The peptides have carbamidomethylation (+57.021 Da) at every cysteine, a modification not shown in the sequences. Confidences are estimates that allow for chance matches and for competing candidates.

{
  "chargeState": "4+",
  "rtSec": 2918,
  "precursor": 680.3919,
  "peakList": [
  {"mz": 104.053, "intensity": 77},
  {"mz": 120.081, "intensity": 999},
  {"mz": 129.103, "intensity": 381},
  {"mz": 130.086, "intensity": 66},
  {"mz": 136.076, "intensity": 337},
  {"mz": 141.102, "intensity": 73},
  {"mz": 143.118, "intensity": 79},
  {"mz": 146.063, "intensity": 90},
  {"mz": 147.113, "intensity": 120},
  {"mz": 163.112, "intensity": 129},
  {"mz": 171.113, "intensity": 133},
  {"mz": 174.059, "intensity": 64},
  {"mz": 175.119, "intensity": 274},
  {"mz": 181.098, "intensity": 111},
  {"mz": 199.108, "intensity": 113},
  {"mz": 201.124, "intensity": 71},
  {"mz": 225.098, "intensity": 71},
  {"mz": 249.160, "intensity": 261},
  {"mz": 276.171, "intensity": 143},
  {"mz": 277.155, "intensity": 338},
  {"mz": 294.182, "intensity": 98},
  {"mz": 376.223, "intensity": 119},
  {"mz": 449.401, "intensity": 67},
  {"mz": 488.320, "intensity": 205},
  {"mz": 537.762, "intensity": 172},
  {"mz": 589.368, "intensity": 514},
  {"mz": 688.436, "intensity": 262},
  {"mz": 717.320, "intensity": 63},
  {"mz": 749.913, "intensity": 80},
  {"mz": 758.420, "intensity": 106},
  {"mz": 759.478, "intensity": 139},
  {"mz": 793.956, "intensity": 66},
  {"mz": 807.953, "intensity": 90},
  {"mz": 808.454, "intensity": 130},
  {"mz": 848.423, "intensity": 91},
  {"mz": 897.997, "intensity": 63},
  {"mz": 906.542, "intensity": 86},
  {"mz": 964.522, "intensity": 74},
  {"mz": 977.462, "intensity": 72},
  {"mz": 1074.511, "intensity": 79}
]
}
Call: YLVFKPLREPGQSVPTFAVTSLLR
ID confidence: probable, 90%
Molecular formula: C128H204N32O33 | Precursor mass error: +4.3 ppm | Explained intensity: 71% | Backbone bonds with an ion: 10 of 23 | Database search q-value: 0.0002 | Neutral mass: 2717.538 Da | Residues the ladder does not order: Y1-L2, F4-S13, P15-T16, S21-L23
Fragment ions: 175.119: y(1), 488.320: y(4), 589.368: y(5), 688.436: y(6), 759.478: y(7), 906.542: y(8), 277.155: b(2), 376.223: b(3), 758.420: b(13)++, 807.953: b(14)++, 749.913: b(13)-NH3++, 897.997: b(16)-H2O++, 249.160: a(2), 143.118: internal-AV-CO, 171.113: internal-AV, 181.098: internal-PT-H2O, 199.108: internal-PT, 201.124: internal-VT, 276.171: internal-FK, 120.081: imm. F, 136.076: imm. Y, 808.454: b(14)++ isotope

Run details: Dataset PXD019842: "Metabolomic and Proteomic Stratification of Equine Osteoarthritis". Organism of origin: Equus caballus. Recorded for this sample: material: synovial fluid; extract: native (no depletion). Proteins were subjected to digestion with trypsin. Instrument for these spectra: Q Exactive.